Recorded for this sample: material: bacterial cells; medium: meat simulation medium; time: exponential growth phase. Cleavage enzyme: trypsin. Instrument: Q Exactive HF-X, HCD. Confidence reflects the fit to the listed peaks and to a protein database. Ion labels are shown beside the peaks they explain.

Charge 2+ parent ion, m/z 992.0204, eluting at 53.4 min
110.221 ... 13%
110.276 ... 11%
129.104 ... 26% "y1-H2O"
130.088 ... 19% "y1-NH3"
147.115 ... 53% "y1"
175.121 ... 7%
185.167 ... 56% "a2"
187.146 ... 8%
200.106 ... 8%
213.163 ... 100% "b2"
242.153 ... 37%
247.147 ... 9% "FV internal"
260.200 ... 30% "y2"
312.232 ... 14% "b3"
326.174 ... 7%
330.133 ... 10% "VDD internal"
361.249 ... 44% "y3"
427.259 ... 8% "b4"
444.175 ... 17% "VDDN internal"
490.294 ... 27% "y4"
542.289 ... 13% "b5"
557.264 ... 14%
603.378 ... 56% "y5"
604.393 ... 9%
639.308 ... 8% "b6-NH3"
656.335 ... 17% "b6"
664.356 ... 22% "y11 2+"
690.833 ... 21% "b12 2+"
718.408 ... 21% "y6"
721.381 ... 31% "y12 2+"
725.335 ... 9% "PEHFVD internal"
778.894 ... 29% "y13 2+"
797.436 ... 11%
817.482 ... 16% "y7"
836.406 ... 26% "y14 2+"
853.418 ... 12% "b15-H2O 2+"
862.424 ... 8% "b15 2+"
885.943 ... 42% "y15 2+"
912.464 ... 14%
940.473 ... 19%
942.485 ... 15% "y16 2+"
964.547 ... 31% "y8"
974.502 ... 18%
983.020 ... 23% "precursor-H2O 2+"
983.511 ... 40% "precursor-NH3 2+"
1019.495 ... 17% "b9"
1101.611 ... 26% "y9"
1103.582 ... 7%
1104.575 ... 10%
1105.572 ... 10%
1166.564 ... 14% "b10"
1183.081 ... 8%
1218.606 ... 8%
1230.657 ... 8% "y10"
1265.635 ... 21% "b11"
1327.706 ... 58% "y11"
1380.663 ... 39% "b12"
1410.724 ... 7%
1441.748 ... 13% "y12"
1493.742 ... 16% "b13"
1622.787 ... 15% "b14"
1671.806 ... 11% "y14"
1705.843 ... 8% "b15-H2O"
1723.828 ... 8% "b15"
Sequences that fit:
- VLVDDNPEHFVDIETIK [0.99]
Formula: C89H139N21O30
Matched intensity: 83%
Cleavages seen: 16 of 16
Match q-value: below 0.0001
Protein match: Glycoside hydrolase family 65 protein (KII88_08555, A0AB35G164)
Position in protein: 120-136
Precursor neutral mass: 1982.026 Da